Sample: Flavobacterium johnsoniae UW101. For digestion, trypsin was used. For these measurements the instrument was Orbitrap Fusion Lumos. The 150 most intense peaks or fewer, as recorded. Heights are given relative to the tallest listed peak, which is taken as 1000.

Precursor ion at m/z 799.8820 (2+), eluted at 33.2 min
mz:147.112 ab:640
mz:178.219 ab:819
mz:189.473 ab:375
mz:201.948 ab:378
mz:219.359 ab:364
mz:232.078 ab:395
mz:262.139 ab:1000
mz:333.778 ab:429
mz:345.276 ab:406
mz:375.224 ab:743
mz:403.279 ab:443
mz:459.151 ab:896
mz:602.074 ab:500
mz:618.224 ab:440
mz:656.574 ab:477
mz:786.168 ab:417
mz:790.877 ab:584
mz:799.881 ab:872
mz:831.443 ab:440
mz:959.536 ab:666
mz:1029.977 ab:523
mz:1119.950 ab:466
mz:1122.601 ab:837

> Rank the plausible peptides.
EAM(+15.99)EYKIDEVLDK
Certainty: firm, 99%

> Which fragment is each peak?
147.112 is y1, 262.139 is y2, 375.224 is y3, 831.443 is y7, 959.536 is y8, 1122.601 is y9, 459.151 is b4-H2O, 790.877 is p-H2O(2+), 799.881 is p(2+)